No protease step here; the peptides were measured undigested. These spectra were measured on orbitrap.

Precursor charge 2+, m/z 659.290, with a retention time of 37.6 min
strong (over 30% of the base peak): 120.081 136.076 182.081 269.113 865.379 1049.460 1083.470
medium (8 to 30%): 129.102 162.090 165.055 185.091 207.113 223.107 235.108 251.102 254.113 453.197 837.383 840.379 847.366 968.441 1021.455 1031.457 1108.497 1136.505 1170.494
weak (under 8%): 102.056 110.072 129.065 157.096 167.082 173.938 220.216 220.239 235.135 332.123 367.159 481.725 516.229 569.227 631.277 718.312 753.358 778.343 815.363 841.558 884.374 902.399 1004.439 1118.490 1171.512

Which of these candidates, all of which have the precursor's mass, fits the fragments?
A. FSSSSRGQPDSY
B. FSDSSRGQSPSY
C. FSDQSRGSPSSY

FSDQSRGSPSSY, option C. Compare the matched b and y ions: 8 for A, 10 for B and 14 for C.

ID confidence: 99%
Ions assigned: 182.081 y1 | 269.113 y2 | 453.197 y4 | 753.358 y7 | 840.379 y8 | 968.441 y9 | 1083.470 y10 | 1170.494 y11 | 235.108 b2 | 778.343 b7 | 865.379 b8 | 481.725 b9++ | 1049.460 b10 | 1136.505 b11 | 251.102 y2-H2O | 332.123 b3-H2O | 847.366 b8-H2O | 1031.457 b10-H2O | 516.229 b10-H2O++ | 1118.490 b11-H2O | 207.113 a2 | 837.383 a8 | 1108.497 a11 | 157.096 int SP-CO | 167.082 int SP-H2O | 185.091 int SP | 120.081 immonium F | 136.076 immonium Y